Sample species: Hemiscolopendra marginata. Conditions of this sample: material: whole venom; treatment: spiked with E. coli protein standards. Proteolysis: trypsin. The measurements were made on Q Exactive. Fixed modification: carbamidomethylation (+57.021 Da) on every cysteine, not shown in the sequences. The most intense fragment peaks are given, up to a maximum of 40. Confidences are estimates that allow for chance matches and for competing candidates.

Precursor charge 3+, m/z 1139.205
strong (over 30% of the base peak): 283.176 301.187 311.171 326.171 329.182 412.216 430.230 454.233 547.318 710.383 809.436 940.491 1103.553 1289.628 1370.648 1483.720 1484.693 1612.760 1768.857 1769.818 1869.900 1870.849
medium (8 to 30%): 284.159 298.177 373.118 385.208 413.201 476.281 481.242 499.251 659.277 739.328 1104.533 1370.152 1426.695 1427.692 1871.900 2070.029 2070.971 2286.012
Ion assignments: 476.281 y4, 547.318 y5, 710.383 y6, 809.436 y7, 940.491 y8, 1103.553 y9, 1289.628 y10, 1426.695 y11, 1483.720 y12, 1612.760 y13, 1768.857 y15, 1869.900 y16, 2070.029 y18, 1370.152 y24++, 329.182 b3, 430.230 b4, 1484.693 y26-H2O++, 311.171 b3-H2O, 412.216 b4-H2O, 413.201 b4-NH3, 499.251 b5-H2O, 659.277 b6-H2O, 301.187 a3, 326.171 internal PDI, 373.118 internal CPD, 454.233 internal PDIQ, 1370.648 y24++ isotope, 1427.692 y11 isotope
What it could be:
* NTLTSCPDIQSESITGVEGHWYMVYASTLR (99%)
Modifications: only the fixed ones
Chemical formula: C148H227N39O50S2
Theoretical neutral mass: 3414.5860 Da
Explained intensity: 81%
Bond coverage: 16 of 29
Precursor neutral mass: 3414.593 Da
Termini: one end was not made by the enzyme
Residues the ladder does not order: N1-L3, S5-C6, P7-E12, S13-I14, G16-V17, S27-R30